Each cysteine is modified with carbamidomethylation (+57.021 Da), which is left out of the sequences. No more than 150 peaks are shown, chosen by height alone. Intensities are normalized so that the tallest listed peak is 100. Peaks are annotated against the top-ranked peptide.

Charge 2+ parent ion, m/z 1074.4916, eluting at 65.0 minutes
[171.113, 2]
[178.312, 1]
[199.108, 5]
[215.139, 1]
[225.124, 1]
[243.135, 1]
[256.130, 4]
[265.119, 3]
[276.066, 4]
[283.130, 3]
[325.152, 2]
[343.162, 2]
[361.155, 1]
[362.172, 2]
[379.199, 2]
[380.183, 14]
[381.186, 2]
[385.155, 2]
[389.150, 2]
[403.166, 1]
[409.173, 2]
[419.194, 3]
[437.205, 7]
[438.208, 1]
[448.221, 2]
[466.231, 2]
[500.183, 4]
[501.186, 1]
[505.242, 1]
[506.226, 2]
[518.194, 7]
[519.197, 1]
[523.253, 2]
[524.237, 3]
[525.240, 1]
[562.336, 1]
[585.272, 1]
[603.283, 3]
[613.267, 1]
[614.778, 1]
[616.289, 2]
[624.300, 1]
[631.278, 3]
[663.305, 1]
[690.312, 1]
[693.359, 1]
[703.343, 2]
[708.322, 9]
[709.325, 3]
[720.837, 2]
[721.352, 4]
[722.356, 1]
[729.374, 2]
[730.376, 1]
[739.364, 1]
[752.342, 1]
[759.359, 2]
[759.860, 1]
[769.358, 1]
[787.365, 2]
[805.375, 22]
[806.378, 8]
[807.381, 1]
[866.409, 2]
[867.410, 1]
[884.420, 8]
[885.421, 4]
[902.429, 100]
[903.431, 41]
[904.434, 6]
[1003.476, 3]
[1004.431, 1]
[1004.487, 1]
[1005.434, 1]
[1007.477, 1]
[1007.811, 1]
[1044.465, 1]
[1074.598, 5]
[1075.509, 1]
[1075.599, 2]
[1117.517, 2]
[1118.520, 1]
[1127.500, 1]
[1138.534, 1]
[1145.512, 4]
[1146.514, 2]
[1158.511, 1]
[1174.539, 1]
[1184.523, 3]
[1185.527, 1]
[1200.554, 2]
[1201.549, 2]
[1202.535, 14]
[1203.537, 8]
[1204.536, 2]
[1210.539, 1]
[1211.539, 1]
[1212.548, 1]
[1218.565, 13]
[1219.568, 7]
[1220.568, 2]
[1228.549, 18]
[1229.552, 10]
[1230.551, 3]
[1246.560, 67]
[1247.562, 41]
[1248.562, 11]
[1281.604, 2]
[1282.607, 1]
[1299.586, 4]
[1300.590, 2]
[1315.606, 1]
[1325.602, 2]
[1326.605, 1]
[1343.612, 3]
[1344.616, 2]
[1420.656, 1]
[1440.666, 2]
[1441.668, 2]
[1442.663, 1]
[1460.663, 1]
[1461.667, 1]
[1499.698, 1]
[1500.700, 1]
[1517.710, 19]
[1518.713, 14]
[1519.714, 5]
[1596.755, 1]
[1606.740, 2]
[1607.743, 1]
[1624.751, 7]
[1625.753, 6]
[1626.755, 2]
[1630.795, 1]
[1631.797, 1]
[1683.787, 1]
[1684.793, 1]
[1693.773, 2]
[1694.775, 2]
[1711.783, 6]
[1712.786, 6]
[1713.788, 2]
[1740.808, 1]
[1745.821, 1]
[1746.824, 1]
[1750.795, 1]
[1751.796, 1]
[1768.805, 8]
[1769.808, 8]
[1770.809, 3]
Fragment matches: 283.130 y2 | 380.183 y3 | 437.205 y4 | 524.237 y5 | 708.322 y7 | 805.375 y8 | 902.429 y9 | 1003.476 y10 | 1420.656 y13 | 1517.710 y14 | 759.359 y14++ | 1630.795 y15 | 1745.821 y16 | 243.135 b2 | 403.166 b3 | 518.194 b4 | 631.278 b5 | 1044.465 b8 | 1145.512 b9 | 1246.560 b10 | 1343.612 b11 | 1440.666 b12 | 720.837 b12++ | 769.358 b13++ | 1624.751 b14 | 1711.783 b15 | 1768.805 b16 | 265.119 y2-H2O | 362.172 y3-H2O | 419.194 y4-H2O | 506.226 y5-H2O | 690.312 y7-H2O | 787.365 y8-H2O | 1499.698 y14-H2O | 225.124 b2-H2O | 385.155 b3-H2O | 500.183 b4-H2O | 613.267 b5-H2O | 1127.500 b9-H2O | 1228.549 b10-H2O | 614.778 b10-H2O++ | 1325.602 b11-H2O | 663.305 b11-H2O++ | 1606.740 b14-H2O | 1693.773 b15-H2O | 1750.795 b16-H2O | 215.139 a2 | 603.283 a5 | 1117.517 a9 | 1218.565 a10 | 1596.755 a14 | 1683.787 a15 | 1740.808 a16 | 171.113 int. TP-CO | 199.108 int. TP | 256.130 int. GPT | 276.066 int. CD | 343.162 int. SGPT | 379.199 int. PPPS | 389.150 int. LCD | 466.231 int. PPPSS | 523.253 int. PPPSSG | 616.289 int. PRCTT | 381.186 y3 13C | 438.208 y4 13C | 501.186 b4-H2O 13C | 519.197 b4 13C | 525.240 y5 13C | 709.325 y7 13C | 759.860 y14++ 13C | 806.378 y8 13C | 807.381 y8 13C2 | 903.431 y9 13C | 904.434 y9 13C2 | 1004.487 y10 13C | 1118.520 a9 13C | 1146.514 b9 13C | 1219.568 a10 13C | 1220.568 a10 13C2 | 1229.552 b10-H2O 13C | 1230.551 b10-H2O 13C2 | 1247.562 b10 13C | 1248.562 b10 13C2 | 1326.605 b11-H2O 13C | 1344.616 b11 13C | 1441.668 b12 13C | 1442.663 b12 13C2 | 1500.700 y14-H2O 13C | 1518.713 y14 13C | 1519.714 y14 13C2 | 1607.743 b14-H2O 13C | 1625.753 b14 13C | 1626.755 b14 13C2 | 1631.797 y15 13C | 1684.793 a15 13C | 1694.775 b15-H2O 13C | 1712.786 b15 13C | 1713.788 b15 13C2 | 1746.824 y16 13C | 1751.796 b16-H2O 13C | 1769.808 b16 13C | 1770.809 b16 13C2
Possible sequences:
1) ELCDIPRCTTPPPSSGPTY 99%
PTMs: only the fixed ones | Elemental formula: C91H142N24O32S2 | Calculated mass: 2146.9663 Da | Precursor error: +1.1 ppm | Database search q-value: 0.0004 | From protein: Plasminogen (PLG, P00747) | Position in protein: 255-273 | Taxon: Homo sapiens | Neutral mass: 2146.969 Da | Order not shown by the fragments: E1-L2, R7-C8, T18-Y19

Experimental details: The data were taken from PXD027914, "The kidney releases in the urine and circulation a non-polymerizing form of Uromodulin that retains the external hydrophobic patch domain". Taxonomy: Homo sapiens. Recorded for this sample: method: Orbitrap Fusion Lumos, chymotrypsin digest, EThcD. Proteins were proteolysed with chymotrypsin. Ion dissociation was performed by HCD.